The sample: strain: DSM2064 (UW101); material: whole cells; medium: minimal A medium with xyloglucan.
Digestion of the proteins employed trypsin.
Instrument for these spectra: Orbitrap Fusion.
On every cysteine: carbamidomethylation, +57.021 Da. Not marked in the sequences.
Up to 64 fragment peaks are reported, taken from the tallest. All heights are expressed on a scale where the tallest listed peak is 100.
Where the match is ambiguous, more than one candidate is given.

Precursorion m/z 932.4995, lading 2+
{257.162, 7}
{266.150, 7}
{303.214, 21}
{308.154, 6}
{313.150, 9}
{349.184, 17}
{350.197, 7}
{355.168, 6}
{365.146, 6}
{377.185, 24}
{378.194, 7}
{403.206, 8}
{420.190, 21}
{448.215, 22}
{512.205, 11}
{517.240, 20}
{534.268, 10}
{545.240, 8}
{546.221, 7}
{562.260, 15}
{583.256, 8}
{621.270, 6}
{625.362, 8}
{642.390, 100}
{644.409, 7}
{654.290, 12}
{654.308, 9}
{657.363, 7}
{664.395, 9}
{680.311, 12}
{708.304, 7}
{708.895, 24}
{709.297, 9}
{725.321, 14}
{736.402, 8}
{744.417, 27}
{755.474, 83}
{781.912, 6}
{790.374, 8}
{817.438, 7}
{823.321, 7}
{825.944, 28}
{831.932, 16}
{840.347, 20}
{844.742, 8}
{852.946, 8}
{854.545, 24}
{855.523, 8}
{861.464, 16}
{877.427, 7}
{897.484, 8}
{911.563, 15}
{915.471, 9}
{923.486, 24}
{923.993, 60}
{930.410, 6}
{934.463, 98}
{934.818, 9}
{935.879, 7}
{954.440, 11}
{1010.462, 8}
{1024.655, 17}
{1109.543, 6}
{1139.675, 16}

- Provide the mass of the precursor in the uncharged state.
  A neutral mass of 1862.984 Da follows from (m/z − 1.00728) × 2.

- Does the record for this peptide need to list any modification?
  No, none to report.

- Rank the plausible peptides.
    AAAYANYDLGVLPIEKR [0.99]

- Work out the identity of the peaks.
  303.214 -> y2, 349.184 -> a4, 377.185 -> b4, 420.190 -> internal AYAN, 448.215 -> b5, 534.268 -> a6, 545.240 -> b6-NH3, 562.260 -> b6, 625.362 -> y5-NH3, 642.390 -> y5, 708.304 -> b7-NH3, 708.895 -> y12(2+), 725.321 -> b7, 744.417 -> y13(2+), 755.474 -> y6, 817.438 -> y14-NH3(2+), 823.321 -> b8-NH3, 825.944 -> y14(2+), 840.347 -> b8, 852.946 -> y15-NH3(2+), 854.545 -> y7, 861.464 -> y15(2+), 911.563 -> y8, 923.486 -> prec-H2O(2+), 923.993 -> prec-NH3(2+), 1010.462 -> b10, 1024.655 -> y9, 1109.543 -> b11, 1139.675 -> y10

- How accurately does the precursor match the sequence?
  The calculated m/z equals 932.5018; accordingly, the error equals -2.5 ppm.